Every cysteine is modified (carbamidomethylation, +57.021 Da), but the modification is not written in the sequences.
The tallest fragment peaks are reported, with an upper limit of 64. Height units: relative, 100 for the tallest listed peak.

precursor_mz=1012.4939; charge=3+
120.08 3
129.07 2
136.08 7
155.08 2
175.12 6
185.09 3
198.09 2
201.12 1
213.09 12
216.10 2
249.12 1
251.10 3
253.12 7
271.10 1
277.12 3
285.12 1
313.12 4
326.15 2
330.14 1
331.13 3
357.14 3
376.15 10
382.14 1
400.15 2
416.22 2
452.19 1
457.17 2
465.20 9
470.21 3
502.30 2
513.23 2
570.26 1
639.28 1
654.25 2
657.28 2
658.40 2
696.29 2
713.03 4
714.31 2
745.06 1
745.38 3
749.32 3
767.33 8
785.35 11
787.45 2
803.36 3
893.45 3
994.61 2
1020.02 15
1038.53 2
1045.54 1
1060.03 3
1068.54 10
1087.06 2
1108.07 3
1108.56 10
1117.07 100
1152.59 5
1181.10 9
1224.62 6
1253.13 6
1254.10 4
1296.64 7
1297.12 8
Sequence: GASDLSGSGAPPPGVGAQAAAAAEEEEREVVR
Match probability: 99%
Mods: none | Theoretical neutral mass: 3034.4592 Da | Intensity explained: 65% | Measured neutral mass: 3034.460 Da | Residues whose order the peaks leave open: G1-A2, P13-V15, G16-E24, E29-V31
Assignments: 175.12 y1 | 502.30 y4 | 658.40 y5 | 787.45 y6 | 1045.54 y8 | 893.45 y17++ | 1020.02 y20++ | 1068.54 y21++ | 1117.07 y22++ | 1152.59 y23++ | 1181.10 y24++ | 1224.62 y25++ | 1253.13 y26++ | 1296.64 y27++ | 129.07 b2 | 216.10 b3 | 331.13 b4 | 803.36 b10 | 1060.03 y21-NH3++ | 1108.07 y22-H2O++ | 1108.56 y22-NH3++ | 198.09 b3-H2O | 313.12 b4-H2O | 513.23 b6-H2O | 570.26 b7-H2O | 657.28 b8-H2O | 714.31 b9-H2O | 785.35 b10-H2O | 155.08 int PG | 201.12 int LS

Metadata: The sample was obtained from Homo sapiens. Fragmentation mode: HCD.